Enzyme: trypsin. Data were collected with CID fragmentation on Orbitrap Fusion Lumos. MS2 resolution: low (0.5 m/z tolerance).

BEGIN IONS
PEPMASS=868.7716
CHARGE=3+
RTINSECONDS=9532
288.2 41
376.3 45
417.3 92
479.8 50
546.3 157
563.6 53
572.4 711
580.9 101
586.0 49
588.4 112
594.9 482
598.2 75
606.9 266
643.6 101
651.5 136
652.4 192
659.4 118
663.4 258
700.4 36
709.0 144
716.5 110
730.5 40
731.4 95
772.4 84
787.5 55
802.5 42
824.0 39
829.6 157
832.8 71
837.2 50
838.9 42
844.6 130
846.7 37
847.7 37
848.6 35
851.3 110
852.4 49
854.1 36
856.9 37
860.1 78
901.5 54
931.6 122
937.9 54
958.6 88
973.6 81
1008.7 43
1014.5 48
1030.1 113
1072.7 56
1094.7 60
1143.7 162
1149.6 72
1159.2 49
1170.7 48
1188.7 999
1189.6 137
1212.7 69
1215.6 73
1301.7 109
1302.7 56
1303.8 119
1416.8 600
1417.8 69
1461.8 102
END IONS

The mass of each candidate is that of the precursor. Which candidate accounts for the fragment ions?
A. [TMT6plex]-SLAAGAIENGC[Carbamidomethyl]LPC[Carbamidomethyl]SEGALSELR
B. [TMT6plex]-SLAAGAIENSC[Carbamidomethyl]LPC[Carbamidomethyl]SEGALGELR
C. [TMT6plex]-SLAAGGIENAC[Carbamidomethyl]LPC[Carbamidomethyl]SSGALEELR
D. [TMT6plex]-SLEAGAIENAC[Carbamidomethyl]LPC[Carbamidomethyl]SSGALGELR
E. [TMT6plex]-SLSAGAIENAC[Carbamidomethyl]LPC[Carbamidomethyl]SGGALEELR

The answer is E.

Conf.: 99%
Labelled peaks: 1188.7 -> y11, 572.4 -> b10(2+), 1416.8 -> b12, 594.9 -> y11(2+), 652.4 -> b11(2+), 1143.7 -> b10, 546.3 -> y4, 829.6 -> b7, 709.0 -> b12(2+), 1189.6 -> y11 13C, 651.5 -> y12(2+), 844.6 -> y8, 931.6 -> y9, 1303.8 -> b11, 659.4 -> y5, 1030.1 -> b19(2+), 588.4 -> b4, 716.5 -> b6, 1301.7 -> y12, 1461.8 -> y13, 643.6 -> b11-18(2+), 731.4 -> y13(2+), 417.3 -> y3, 958.6 -> b8, 973.6 -> b18(2+), 1215.6 -> b22(2+), 1417.8 -> b12 13C, 1094.7 -> b20(2+), 1302.7 -> y12 13C, 1072.7 -> b9, 787.5 -> y7, 586.0 -> y11-18(2+), 1159.2 -> b21(2+), 1170.7 -> y11-18, 288.2 -> y2, 730.5 -> y6, 824.0 -> y15(2+)